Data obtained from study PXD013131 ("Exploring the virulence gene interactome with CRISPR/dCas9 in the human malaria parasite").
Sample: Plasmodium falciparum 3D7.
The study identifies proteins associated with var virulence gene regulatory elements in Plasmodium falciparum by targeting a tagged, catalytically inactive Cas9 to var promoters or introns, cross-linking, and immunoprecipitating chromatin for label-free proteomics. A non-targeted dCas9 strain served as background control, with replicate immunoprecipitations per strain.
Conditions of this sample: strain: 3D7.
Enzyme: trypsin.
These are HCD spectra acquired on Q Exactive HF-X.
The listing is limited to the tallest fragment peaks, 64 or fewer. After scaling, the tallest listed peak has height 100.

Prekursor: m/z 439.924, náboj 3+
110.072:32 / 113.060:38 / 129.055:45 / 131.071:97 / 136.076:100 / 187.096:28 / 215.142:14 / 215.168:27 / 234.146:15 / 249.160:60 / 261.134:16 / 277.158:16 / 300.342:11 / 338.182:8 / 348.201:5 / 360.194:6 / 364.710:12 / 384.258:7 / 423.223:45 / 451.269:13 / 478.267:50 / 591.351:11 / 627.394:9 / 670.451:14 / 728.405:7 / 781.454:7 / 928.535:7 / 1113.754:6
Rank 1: IYITVHIPFSK, 0.99
Molecular formula: C65H100N14O15
Intensity explained: 49%
Bonds covered: 6 of 10
Organism: Plasmodium falciparum
Measured neutral mass: 1316.750 Da
Peak identities: 110.072 [immonium H] | 136.076 [immonium Y] | 215.142 [internal IT] | 234.146 [y2] | 249.160 [a2] | 277.158 [b2] | 338.182 [internal TVH] | 364.710 [y6++] | 451.269 [internal ITVH] | 478.267 [y4] | 591.351 [y5] | 728.405 [y6] | 928.535 [y8]